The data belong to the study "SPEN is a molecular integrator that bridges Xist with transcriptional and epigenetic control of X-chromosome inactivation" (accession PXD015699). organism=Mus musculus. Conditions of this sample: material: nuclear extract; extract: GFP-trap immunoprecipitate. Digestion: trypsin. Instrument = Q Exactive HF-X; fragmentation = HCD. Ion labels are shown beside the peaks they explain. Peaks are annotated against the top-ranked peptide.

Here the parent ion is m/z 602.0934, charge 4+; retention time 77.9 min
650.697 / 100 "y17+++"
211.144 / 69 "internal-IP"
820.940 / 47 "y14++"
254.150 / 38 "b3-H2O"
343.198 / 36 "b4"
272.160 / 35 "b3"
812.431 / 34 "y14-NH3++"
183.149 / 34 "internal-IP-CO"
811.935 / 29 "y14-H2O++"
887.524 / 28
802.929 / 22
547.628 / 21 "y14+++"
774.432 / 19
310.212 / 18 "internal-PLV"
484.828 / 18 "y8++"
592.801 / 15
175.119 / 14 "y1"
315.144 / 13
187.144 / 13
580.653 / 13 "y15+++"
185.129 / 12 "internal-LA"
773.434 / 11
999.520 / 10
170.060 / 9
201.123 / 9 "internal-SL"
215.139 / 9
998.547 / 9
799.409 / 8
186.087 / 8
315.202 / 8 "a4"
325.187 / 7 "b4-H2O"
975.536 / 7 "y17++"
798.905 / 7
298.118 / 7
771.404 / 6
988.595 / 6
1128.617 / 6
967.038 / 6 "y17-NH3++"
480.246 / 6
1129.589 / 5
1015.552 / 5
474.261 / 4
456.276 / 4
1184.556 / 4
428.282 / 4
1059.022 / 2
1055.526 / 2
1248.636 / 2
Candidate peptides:
#1 ASLAIPLVPESEDDRRLAALLR, 90%
Modified residues: none
Elemental formula: C105H181N31O33
Calculated monoisotopic mass: 2404.3438 Da
Precursor mass error: +0.3 ppm
Share of listed intensity explained: 69%
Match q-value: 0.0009
Protein match: Probable splicing factor YJU2B (Yju2b, Q9D516)
Location: 211-232
Protein's organism: Mus musculus
Measured neutral mass: 2404.344 Da
Order not fixed by the main ion series: A1-L3, P6-L7, P9-D14, R15-L21